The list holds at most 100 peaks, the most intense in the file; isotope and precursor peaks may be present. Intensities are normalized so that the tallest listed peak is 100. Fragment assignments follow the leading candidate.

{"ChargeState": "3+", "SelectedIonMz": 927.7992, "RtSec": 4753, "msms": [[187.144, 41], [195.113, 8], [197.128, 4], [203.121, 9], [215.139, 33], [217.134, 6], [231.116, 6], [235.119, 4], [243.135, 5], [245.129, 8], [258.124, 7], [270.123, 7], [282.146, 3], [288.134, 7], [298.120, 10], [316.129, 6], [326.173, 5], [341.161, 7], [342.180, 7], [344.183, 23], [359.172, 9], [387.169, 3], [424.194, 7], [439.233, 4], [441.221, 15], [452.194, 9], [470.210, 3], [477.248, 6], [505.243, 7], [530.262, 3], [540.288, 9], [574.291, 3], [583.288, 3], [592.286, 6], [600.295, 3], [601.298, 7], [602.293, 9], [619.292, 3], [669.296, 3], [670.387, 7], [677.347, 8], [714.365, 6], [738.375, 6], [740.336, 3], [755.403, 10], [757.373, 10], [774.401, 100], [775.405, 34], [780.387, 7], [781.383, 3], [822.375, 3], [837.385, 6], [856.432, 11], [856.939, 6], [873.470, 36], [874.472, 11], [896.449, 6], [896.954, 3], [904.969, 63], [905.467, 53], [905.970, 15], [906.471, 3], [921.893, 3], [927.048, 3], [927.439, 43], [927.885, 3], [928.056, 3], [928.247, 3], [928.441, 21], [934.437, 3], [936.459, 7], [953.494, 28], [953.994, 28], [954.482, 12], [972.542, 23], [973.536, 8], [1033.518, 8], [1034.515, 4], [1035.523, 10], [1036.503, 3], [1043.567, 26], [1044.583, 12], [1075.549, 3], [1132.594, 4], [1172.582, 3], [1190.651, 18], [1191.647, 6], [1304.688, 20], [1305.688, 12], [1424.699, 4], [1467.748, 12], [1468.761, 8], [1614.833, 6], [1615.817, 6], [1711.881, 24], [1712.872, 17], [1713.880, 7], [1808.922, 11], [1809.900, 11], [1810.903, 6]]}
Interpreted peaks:
| m/z | ion |
|---|---|
| 187.14 | a2 |
| 195.11 | int PP |
| 197.13 | b2-H2O |
| 215.14 | b2 |
| 217.13 | int PF-CO |
| 235.12 | int PH |
| 243.14 | int LE |
| 245.13 | int PF |
| 258.12 | int WA |
| 282.15 | int SPP |
| 288.13 | int EW-CO |
| 298.12 | int EW-H2O |
| 316.13 | int EW |
| 326.17 | b3-H2O |
| 341.16 | int WAT-H2O |
| 342.18 | int PPF |
| 344.18 | b3 |
| 359.17 | int WAT |
| 387.17 | int EWA |
| 424.19 | y3-NH3 |
| 439.23 | int PPPF |
| 441.22 | y3 |
| 505.24 | int PPFY |
| 530.26 | b4 |
| 540.29 | y4 |
| 583.29 | b5-H2O |
| 601.30 | b5 |
| 619.29 | int PPFYN |
| 677.35 | y5 |
| 740.34 | int PFYNFA |
| 757.37 | y6-NH3 |
| 774.40 | y6 |
| 775.41 | y6+i |
| 856.43 | y14(2+) |
| 856.94 | y14(2+)+i |
| 873.47 | y7 |
| 874.47 | y7+i |
| 896.45 | y15-NH3(2+) |
| 896.95 | y15-NH3(2+)+i |
| 904.97 | y15(2+) |
| 905.47 | y15(2+)+i |
| 905.97 | y15(2+)+2i |
| 906.47 | y15(2+)+3i |
| 953.49 | y16(2+) |
| 953.99 | y16(2+)+i |
| 972.54 | y8 |
| 1043.57 | y9 |
| 1190.65 | y10 |
| 1191.65 | y10+i |
| 1304.69 | y11 |
| 1305.69 | y11+i |
| 1467.75 | y12 |
| 1468.76 | y12+i |
| 1614.83 | y13 |
| 1711.88 | y14 |
| 1712.87 | y14+i |
| 1713.88 | y14+2i |
| 1808.92 | y15 |
Proposed sequence: TLEWATSSPPPFYNFAVVPHVHER (0.99)
Modifications: none
Chemical formula: C131H185N33O35
Calculated monoisotopic mass: 2780.3711 Da
Error: +1.7 ppm
Explained intensity: 75%
Bonds covered: 18 of 23
Measured neutral mass: 2780.376 Da

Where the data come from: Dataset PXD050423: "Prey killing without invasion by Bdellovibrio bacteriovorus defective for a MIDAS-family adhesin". Sample conditions: organism: Escherichia coli prey with Bdellovibrio bacteriovorus predator; strain: B. bacteriovorus HD100 Δbd0875 on E. coli S17-1; material: empty bdelloplasts enriched by Percoll gradient; genotype: predator deletion of bd0875 (MIDAS adhesin). The digestion used trypsin. Instrument and fragmentation method: Q Exactive, HCD.